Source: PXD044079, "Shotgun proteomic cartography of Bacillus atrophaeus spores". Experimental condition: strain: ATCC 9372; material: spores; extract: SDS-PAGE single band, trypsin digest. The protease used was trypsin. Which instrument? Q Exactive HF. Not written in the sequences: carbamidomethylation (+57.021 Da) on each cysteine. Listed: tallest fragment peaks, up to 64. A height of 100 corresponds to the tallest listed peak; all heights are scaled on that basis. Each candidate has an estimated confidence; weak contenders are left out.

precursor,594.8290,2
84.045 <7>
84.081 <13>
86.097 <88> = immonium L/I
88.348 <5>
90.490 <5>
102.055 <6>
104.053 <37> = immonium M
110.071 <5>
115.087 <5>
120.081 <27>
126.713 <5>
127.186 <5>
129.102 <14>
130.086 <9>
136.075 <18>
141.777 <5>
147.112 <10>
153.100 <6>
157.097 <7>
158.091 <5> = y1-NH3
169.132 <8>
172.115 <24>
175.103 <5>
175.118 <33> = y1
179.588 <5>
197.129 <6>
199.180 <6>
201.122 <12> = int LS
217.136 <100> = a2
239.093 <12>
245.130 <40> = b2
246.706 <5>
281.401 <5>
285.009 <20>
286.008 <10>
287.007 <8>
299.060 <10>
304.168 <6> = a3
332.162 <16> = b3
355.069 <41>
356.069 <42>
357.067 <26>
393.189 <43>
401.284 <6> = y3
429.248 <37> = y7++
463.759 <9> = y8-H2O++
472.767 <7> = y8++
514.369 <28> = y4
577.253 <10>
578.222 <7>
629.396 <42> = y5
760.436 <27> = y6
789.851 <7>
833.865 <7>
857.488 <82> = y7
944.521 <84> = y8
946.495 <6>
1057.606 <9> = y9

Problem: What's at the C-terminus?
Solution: Residue: arginine (R).

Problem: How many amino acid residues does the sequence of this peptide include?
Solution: Its length is 10 residues.

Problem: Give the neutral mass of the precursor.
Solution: 1187.643 Da, calculated as (m/z − 1.00728) × 2.

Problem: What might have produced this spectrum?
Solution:
1. MLSPMDLILR (prob. 99%)

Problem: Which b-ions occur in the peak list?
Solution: b2 and b3.

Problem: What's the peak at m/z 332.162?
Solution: m/z 332.162 is assigned as b3, that is, the first 3 residues (MLS), charge 1+.